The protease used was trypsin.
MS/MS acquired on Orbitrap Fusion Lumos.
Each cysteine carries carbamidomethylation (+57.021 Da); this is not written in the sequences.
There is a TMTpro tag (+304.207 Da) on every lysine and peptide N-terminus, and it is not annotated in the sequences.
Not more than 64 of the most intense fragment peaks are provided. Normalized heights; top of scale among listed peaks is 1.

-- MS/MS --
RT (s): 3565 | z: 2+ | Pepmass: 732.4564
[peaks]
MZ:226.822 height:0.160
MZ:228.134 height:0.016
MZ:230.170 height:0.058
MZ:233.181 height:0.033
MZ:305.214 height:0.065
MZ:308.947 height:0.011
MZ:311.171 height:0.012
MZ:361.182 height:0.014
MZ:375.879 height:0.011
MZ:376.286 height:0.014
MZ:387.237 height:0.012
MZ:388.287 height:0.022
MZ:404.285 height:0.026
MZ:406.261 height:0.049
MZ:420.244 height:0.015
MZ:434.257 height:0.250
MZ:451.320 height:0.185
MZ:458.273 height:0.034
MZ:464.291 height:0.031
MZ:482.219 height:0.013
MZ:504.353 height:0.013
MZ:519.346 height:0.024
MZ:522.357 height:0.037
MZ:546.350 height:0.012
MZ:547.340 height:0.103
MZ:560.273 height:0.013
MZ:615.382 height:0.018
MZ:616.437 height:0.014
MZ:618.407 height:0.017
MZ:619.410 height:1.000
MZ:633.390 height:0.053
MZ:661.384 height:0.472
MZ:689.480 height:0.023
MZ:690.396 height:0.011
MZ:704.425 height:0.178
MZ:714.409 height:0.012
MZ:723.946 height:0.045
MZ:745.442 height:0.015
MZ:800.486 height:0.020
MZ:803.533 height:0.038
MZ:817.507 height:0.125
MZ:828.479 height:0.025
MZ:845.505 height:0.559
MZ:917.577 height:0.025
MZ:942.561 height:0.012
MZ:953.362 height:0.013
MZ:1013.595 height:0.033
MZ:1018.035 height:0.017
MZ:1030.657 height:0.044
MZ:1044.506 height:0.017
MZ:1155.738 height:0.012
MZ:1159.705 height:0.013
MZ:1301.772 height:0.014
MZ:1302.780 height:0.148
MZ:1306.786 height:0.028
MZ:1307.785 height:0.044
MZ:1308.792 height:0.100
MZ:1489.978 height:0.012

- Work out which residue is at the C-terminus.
  K, lysine.

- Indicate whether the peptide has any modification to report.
  None.

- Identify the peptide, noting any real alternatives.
  ELNAIPAK - confident, 99%

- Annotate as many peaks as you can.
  {"228.134": "int. LN", "305.214": "cleaved tag", "406.261": "a1", "434.257": "b1", "451.320": "y1", "519.346": "a2", "522.357": "y2", "547.340": "b2", "619.410": "y3", "633.390": "a3", "661.384": "b3", "714.409": "b4-H2O", "723.946": "precursor-NH3++", "803.533": "y5", "817.507": "a5", "828.479": "b5-NH3", "845.505": "b5", "917.577": "y6", "942.561": "b6", "1013.595": "b7", "1030.657": "y7"}

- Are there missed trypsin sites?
  There are none.

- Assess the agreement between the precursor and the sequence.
  By calculation the m/z is 732.4575, which means an error of -1.5 ppm.